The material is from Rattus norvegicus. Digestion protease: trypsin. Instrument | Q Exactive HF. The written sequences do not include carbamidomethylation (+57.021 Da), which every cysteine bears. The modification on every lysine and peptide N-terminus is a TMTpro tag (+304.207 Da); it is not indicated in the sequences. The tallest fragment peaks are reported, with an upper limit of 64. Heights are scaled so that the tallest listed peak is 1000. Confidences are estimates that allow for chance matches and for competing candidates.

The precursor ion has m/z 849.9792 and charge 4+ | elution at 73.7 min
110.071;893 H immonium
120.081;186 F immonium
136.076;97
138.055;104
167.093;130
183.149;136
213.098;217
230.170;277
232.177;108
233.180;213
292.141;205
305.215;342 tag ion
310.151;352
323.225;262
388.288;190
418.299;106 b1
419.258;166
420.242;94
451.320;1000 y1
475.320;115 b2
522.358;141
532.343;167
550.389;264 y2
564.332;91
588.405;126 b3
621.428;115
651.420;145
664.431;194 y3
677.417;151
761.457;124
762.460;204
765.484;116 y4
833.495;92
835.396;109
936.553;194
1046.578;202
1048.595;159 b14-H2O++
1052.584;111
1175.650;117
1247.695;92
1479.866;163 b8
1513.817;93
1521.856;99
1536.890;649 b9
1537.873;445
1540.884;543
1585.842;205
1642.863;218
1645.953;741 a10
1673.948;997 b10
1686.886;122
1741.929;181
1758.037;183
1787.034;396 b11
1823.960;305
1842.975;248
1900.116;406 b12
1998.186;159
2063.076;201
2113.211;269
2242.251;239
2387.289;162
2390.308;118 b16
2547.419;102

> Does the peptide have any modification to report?
No reportable modification.

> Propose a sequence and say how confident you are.
#1 LGIQTDDKGHILVDEFQNTNVK [0.99]

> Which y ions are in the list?
y1, y2, y3 and y4.